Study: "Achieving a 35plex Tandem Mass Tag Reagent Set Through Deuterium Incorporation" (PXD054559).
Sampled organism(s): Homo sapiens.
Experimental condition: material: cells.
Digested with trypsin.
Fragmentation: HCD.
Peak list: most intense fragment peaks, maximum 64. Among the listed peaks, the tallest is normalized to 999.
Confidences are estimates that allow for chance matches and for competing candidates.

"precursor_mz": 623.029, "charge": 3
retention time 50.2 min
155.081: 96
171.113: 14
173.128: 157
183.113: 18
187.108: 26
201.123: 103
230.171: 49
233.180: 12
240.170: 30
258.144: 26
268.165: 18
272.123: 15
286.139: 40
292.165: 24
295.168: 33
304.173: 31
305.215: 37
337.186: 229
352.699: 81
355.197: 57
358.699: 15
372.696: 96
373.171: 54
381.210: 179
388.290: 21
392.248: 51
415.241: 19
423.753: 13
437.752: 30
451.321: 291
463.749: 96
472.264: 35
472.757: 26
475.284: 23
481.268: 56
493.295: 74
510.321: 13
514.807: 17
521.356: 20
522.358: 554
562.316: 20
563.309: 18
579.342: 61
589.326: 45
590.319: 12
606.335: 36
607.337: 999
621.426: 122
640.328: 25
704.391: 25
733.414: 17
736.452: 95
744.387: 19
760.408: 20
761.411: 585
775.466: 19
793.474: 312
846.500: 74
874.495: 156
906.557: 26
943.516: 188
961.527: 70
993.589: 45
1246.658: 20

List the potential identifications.
(tmtpro)-STNPGISIGDVAK(tmtpro) [0.99]

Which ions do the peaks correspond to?
607.337: b(3), 761.411: b(5), 522.358: y(2), 793.474: y(5), 451.321: y(1), 943.516: b(7)-18, 173.128: internal-IS-28, 874.495: b(6), 621.426: y(3), 201.123: internal-IS, 155.081: internal-PG, 736.452: y(4), 846.500: a(6), 493.295: b(2), 961.527: b(7), 579.342: a(3), 355.197: internal-PGIS, 373.171: internal-SIGD, 392.248: b(1), 589.326: b(3)-18, 993.589: y(7), 286.139: internal-IGD, 305.215: cleaved tag, 258.144: internal-GIS, 906.557: y(6), 704.391: b(4), 475.284: b(2)-18, 1246.658: b(10), 775.466: y(5)-18, 744.387: b(5)-17, 268.165: internal-PGI, 183.113: internal-IS-18, 733.414: a(5), 272.123: internal-GDV, 171.113: internal-GI

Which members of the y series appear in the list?
y1, y2, y3, y4, y5, y6 and y7.